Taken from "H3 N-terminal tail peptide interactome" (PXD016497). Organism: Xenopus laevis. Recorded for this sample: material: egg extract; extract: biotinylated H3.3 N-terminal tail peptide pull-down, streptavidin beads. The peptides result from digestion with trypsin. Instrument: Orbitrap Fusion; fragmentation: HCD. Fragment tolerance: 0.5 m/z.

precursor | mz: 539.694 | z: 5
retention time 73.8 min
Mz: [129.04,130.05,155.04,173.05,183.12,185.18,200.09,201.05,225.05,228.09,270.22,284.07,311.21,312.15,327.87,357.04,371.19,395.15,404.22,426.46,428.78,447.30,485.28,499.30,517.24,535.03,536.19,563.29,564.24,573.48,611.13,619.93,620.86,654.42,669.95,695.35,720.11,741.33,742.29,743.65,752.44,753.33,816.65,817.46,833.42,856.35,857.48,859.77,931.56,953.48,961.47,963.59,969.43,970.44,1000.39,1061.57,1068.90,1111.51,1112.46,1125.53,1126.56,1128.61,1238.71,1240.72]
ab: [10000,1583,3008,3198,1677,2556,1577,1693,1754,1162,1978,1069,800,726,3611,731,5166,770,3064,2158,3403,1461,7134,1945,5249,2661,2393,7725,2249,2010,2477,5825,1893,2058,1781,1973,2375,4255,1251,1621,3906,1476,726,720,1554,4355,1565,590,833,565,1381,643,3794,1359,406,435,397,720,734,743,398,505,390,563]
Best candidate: QATEQAKEEIKTVLGVLDSHLQTR (prob. 99%)
Modified residues: none
Formula: C115H196N34O40
Calculated mass: 2693.4348 Da
Cleavages seen: 12 of 23
Observed mass: 2693.434 Da
Peaks accounted for:
mz,ion
200.09,b2
284.07,b3-NH3
327.87,y5++
371.19,y6++
404.22,y3
428.78,y7++
485.28,y8++
499.30,y4-H2O or b9-H2O++
517.24,y4
535.03,y9++
563.29,y10++
611.13,b6-H2O
619.93,y11++
654.42,y5
720.11,y13++ or b13-H2O++
741.33,y6
742.29,y6 13C
856.35,y7
857.48,y7 13C
969.43,y8
970.44,y8 13C
1068.90,y19++
1111.51,b10-NH3
1125.53,y10
1126.56,y10 13C
1128.61,b10
1238.71,y11